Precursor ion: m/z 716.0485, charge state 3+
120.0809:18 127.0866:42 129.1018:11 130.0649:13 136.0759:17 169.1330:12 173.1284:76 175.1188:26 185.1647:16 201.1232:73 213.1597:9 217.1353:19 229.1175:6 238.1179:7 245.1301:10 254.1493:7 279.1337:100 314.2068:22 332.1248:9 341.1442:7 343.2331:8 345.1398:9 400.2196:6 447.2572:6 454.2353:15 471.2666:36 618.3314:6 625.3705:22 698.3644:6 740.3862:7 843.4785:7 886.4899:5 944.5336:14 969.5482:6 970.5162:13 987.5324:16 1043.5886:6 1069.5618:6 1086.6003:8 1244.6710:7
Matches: {"SIIMTAGDLSAVTK[Carbamyl]PFPAQR": "possible, 40%", "anything else": "possible, 60%"}
Neutral mass: 2145.124 Da
Peak identities:
175.12	y1
471.27	y4
618.33	y5
886.49	y7
987.53	y8
1086.60	y9
1244.67	y11
201.12	b2
314.21	b3
454.24	y4-NH3
698.36	y6-NH3
970.52	y8-NH3
173.13	a2
217.14	internal IM-CO
229.12	internal DL
245.13	internal IM
345.14	internal TAGD
120.08	immonium F

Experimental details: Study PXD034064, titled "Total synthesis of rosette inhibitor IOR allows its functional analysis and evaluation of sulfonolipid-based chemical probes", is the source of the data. Protein cleavage by trypsin.